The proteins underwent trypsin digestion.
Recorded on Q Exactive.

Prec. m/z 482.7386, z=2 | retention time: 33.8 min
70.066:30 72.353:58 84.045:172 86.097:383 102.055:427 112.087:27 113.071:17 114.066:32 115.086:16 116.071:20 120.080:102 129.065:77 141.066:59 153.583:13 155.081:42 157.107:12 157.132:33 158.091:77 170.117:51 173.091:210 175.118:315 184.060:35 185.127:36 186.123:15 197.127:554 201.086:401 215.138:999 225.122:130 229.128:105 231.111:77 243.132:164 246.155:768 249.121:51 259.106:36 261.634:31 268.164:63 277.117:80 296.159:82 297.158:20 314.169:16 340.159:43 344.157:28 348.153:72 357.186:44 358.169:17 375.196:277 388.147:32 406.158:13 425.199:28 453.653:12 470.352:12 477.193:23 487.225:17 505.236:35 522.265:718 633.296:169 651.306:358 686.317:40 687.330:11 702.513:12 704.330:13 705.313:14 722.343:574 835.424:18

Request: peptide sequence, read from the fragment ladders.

The precursor m/z of 482.7386 at charge 2+ translates to a neutral mass of 963.463 Da.

We read the y series from the C-terminus, starting from water plus a proton (19.018):
y1 175.118: +156.100 = R
y2 246.155: +71.037 = A
y3 375.196: +129.041 = E
y4 522.265: +147.069 = F
y5 651.306: +129.041 = E
y6 722.343: +71.037 = A
y7 835.424: +113.081 = L/I
MH+ minus the last y ion: 129.05 = E

b ladder as read from the N-terminus, with a proton (1.007) as the base:
b2 243.132: +242.125 = perhaps E + L/I, or K + N (order unknown)
b3 314.169: +71.037 = A

Result: ELAEFEAR, 963.466 Da (calculated). Caveat: nothing in these steps tells L from I.

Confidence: 0.99
Identified fragments:
m/z 175.118: y1+ +R
m/z 246.155: y2+ +A
m/z 375.196: y3+ +E
m/z 522.265: y4+ +F
m/z 261.634: y4++
m/z 651.306: y5+ +E
m/z 722.343: y6+ +A
m/z 835.424: y7+ +L
m/z 243.132: b2+ +EL
m/z 314.169: b3+ +A
m/z 157.107: y1-H2O+
m/z 158.091: y1-NH3+
m/z 229.128: y2-NH3+
m/z 357.186: y3-H2O+
m/z 358.169: y3-NH3+
m/z 505.236: y4-NH3+
m/z 633.296: y5-H2O+
m/z 704.330: y6-H2O+
m/z 705.313: y6-NH3+
m/z 225.122: b2-H2O+
m/z 296.159: b3-H2O+
m/z 425.199: b4-H2O+
m/z 102.055: a1+
m/z 215.138: a2+
m/z 157.132: LA-CO internal
m/z 173.091: AE-CO internal
m/z 185.127: LA internal
m/z 201.086: AE internal
m/z 249.121: EF-CO internal
m/z 259.106: EF-H2O internal
m/z 277.117: EF internal
m/z 348.153: AEF internal
m/z 388.147: EFE-H2O internal
m/z 406.158: EFE internal
m/z 477.193: AEFE internal
m/z 84.045: imm. E-H2O
m/z 86.097: imm. L/I
m/z 112.087: imm. R-NH3
m/z 120.080: imm. F